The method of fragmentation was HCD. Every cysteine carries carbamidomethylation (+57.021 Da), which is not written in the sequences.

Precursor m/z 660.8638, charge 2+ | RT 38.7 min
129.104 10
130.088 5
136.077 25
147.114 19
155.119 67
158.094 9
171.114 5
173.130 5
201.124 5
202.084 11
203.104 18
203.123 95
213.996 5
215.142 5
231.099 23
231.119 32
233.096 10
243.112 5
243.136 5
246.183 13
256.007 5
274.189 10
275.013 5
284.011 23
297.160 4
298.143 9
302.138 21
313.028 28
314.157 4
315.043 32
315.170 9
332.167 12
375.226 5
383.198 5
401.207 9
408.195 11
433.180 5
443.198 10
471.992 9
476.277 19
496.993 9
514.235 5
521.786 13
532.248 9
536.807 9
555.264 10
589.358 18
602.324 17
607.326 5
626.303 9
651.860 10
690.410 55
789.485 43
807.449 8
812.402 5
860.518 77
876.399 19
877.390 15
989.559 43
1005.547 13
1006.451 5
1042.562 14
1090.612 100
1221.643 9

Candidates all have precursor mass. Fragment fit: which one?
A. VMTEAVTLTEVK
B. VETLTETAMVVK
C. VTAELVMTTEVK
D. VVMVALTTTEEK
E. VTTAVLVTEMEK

Result: A, VMTEAVTLTEVK. Matches (b and y ions) = 14 for A, 3 for B, 7 for C, 2 for D and 3 for E.

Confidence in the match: near certain
Marked peaks:
129.104  y1-H2O
130.088  y1-NH3
147.114  y1
171.114  int. AV
173.130  int. VT-CO
201.124  int. VT
203.104  int. TE-CO
203.123  a2
215.142  int. TL
231.099  int. TE
231.119  b2
233.096  int. MT
246.183  y2
302.138  int. TEA
314.157  b3-H2O
332.167  b3
375.226  y3
401.207  int. TEAV
433.180  int. MTEA
443.198  b4-H2O
476.277  y4
514.235  b5-H2O
532.248  b5
536.807  y10-H2O^2+
589.358  y5
602.324  y11-H2O^2+
651.860  prec-H2O^2+
690.410  y6
789.485  y7
860.518  y8
989.559  y9
1090.612  y10
1221.643  y11